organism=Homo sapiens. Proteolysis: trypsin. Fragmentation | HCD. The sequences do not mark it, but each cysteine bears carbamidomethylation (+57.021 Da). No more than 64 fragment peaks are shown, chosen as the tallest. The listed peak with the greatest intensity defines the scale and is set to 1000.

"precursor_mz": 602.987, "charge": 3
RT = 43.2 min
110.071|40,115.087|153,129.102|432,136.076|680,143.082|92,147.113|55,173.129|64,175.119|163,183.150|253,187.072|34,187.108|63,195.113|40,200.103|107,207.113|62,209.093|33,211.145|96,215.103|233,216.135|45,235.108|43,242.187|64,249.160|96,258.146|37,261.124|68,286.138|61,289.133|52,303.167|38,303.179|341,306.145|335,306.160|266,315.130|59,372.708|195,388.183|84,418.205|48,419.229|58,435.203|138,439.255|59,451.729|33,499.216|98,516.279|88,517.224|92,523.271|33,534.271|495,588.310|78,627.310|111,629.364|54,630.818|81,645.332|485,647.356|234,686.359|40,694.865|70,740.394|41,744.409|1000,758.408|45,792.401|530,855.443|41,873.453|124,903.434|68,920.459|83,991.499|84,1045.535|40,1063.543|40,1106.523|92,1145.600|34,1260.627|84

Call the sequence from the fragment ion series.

Since the precursor at m/z 602.987 has charge 3+, its neutral mass is 1805.939 Da.

y series, read from the C-terminus, starting from water plus a proton (19.018):
y1 175.119: +156.101 = R
y2 306.160: +131.041 = M
y3 435.203: +129.043 = E
y4 534.271: +99.068 = V
y5 647.356: +113.085 = L/I
y6 744.409: +97.053 = P
y7 873.453: +129.044 = E
y 1145.600: +272.147 = a stretch that the mass alone does not identify
y 1260.627: +115.027 = D
From the last y ion up to MH+: 546.32 = a stretch that the mass alone does not identify

The b-ion series, read from the N-terminus, with a start of 1.007 (one proton):
b2 143.082: +142.075 = a mass that would fit A + A
b3 306.145: +163.063 = Y
b4 419.229: +113.084 = L/I
b 1063.543: +644.314 = a stretch that the mass alone does not identify

The complement of y 1260.627 lies 128.10 from b 419.229: K

Sequence with mass gaps: (142.075 Da)YLKD(272.147 Da)EPLVEMR. Read L as L or I.

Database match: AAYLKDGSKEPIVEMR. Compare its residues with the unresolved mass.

142.075 = AA (calculated 142.074)
272.147 = GSK (calculated 272.148)
The whole peptide comes to 1805.935 Da, against 1805.939 measured.

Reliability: 0.99
Labelled peaks: 175.119 (y1) | 306.160 (y2) | 435.203 (y3) | 534.271 (y4) | 647.356 (y5) | 744.409 (y6) | 372.708 (y6++) | 873.453 (y7) | 1145.600 (y10) | 1260.627 (y11) | 630.818 (y11++) | 694.865 (y12++) | 143.082 (b2) | 306.145 (b3) | 419.229 (b4) | 1063.543 (b10) | 289.133 (y2-NH3) | 855.443 (y7-H2O) | 645.332 (b6-NH3) | 1045.535 (b10-H2O) | 523.271 (b10-H2O++) | 115.087 (a2) | 183.150 (int(PI-CO)) | 207.113 (int(AY-CO)) | 211.145 (int(PI)) | 216.135 (int(SK)) | 235.108 (int(AY)) | 242.187 (int(LK)) | 258.146 (int(KE)) | 388.183 (int(KDGS)) | 439.255 (int(EPIV)) | 136.076 (Imm-Y)